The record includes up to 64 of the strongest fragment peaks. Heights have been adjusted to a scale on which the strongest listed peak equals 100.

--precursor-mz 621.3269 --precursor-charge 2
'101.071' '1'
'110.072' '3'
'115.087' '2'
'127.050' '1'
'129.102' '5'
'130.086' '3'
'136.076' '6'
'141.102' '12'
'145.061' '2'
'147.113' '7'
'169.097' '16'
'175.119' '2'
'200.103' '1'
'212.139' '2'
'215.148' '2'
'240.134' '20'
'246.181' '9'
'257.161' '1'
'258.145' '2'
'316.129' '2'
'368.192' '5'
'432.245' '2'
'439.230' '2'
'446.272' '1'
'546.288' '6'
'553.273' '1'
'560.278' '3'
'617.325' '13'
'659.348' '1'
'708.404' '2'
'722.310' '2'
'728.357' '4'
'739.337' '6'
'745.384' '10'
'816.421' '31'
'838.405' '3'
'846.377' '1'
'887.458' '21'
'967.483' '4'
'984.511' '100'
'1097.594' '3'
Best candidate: GSLPAAQANGEVK 99%
PTMs: none | Formula: C52H88N16O19 | Precursor mass error: -1.5 ppm | Measured neutral mass: 1240.639 Da
Explained peaks: imm. Q = 101.071, b2-H2O = 127.050, y1-H2O = 129.102, y1-NH3 = 130.086, internal-PA-CO = 141.102, b2 = 145.061, y1 = 147.113, internal-PA = 169.097, internal-AQ = 200.103, b3-H2O = 240.134, y2 = 246.181, b3 = 258.145, internal-PAAQ = 368.192, y4 = 432.245, internal-PAAQA = 439.230, y5 = 546.288, internal-PAAQAN = 553.273, y6 = 617.325, y7-NH3 = 728.357, y7 = 745.384, y8 = 816.421, y9 = 887.458, y10-NH3 = 967.483, y10 = 984.511, y11 = 1097.594

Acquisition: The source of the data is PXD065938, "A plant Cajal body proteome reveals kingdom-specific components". The sample was prepared from Nicotiana benthamiana. Conditions of this sample: material: leaf; extract: streptavidin-enriched biotinylated proteins; treatment: biotin labelling; method: Q Exactive HF, top7; pooled peak list. Peptides were produced with trypsin as the protease. Note that fragments of known charge are reported as if singly charged.